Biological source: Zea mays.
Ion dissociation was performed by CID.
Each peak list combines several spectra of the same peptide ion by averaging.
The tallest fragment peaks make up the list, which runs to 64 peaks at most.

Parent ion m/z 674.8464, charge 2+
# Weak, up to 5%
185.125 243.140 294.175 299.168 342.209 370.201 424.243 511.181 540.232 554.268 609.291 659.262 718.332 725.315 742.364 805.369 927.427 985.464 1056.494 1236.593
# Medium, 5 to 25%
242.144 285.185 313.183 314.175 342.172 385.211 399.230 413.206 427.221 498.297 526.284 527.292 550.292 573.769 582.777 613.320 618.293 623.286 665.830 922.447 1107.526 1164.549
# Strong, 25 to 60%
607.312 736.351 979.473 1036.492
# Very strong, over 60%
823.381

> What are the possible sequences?
LAGAGGVSEGGAGAFK
Chance of being right: 0.99

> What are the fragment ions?
* 185.125 = b2
* 242.144 = b3
* 285.185 = a4
* 294.175 = y2
* 313.183 = b4
* 342.209 = a5
* 370.201 = b5
* 399.230 = a6
* 427.221 = b6
* 498.297 = a7
* 526.284 = b7
* 550.292 = y6
* 554.268 = y13^2
* 573.769 = y14-H2O^2
* 582.777 = y14^2
* 607.312 = y7
* 609.291 = y15-H2O^2
* 613.320 = b8
* 618.293 = y15^2
* 665.830 = precursor-H2O^2
* 718.332 = y8-H2O
* 736.351 = y8
* 742.364 = b9
* 805.369 = y9-H2O
* 823.381 = y9
* 922.447 = y10
* 927.427 = b12
* 979.473 = y11
* 1036.492 = y12
* 1107.526 = y13
* 1164.549 = y14

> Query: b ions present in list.
b2, b3, b4, b5, b6, b7, b8, b9 and b12.

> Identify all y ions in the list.
y2, y6, y7, y8, y9, y10, y11, y12, y13, y14 and y15.